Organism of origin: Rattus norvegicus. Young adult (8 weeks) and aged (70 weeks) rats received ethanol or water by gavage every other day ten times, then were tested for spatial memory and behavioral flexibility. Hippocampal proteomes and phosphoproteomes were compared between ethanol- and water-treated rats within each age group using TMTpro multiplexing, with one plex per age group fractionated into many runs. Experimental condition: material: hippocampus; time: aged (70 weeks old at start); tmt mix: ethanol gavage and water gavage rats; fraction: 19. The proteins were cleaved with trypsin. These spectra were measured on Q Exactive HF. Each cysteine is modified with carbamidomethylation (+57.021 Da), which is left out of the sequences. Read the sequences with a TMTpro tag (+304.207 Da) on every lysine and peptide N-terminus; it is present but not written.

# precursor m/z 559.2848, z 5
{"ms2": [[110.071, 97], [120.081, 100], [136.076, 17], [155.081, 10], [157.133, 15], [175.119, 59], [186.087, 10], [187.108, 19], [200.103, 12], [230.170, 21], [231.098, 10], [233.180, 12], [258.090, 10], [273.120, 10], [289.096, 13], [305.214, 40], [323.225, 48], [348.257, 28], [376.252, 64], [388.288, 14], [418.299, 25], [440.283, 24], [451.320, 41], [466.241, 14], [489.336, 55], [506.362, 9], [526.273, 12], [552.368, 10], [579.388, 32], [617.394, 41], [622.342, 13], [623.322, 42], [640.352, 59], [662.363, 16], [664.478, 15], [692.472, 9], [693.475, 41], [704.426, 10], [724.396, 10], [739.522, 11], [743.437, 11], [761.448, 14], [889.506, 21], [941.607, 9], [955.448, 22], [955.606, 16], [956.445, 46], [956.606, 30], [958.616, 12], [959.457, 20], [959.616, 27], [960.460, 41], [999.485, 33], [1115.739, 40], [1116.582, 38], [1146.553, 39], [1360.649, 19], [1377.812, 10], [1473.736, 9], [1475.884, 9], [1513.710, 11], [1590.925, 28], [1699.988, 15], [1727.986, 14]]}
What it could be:
- ALQSGQCAGAALDVFTEEPPRDR	0.99
Calculated monoisotopic mass: 2791.3884 Da; Precursor mass error: -0.3 ppm; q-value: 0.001; Neutral mass: 2791.388 Da
What each peak is:
120.081,F immonium
175.119,y1+
200.103,internal-AGA
273.120,y2-NH3+
289.096,internal-CAG
305.214,whole tag
348.257,a1+
376.252,b1+
466.241,internal-PPRD
489.336,b2+
526.273,y4-NH3+
617.394,b3+
622.342,y5-H2O+
640.352,y5+
704.426,b4+
743.437,b5-H2O+
761.448,b5+
889.506,b6+
999.485,y8+
1146.553,y9+
1360.649,y11+
1473.736,y12+